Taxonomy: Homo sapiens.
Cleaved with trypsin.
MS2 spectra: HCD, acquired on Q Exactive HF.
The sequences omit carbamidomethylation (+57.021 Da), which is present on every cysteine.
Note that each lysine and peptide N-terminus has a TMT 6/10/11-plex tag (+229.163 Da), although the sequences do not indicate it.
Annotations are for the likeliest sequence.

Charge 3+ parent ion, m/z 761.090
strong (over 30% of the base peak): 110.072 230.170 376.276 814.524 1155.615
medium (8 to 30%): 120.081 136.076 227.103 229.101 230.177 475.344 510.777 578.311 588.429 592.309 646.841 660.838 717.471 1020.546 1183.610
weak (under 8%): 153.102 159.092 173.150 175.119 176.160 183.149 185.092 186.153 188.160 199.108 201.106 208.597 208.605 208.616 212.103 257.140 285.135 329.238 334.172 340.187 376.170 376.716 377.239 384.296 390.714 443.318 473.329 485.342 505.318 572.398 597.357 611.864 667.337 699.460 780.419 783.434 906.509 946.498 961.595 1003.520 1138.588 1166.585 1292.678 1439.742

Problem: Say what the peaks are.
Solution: immonium H 110.072, immonium F 120.081, immonium Y 136.076, immonium W 159.092, int PE-CO 199.108, int PE 227.103, cleaved tag 230.170, int HF-CO 257.140, int HF 285.135, b1 329.238, int PEL 340.187, y1 376.276, y2 475.344, b2 485.342, b6++ 510.777, y3 588.429, b7++ 592.309, b3-NH3 597.357, b8++ 660.838, y4-H2O 699.460, y4 717.471, b4-NH3 783.434, y5 814.524, b5-NH3 946.498, y6 961.595, b6-NH3 1003.520, b6 1020.546, a7 1155.615, b7-NH3 1166.585, b7 1183.610

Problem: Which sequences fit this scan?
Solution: VREWYGYHFPELVK (0.99)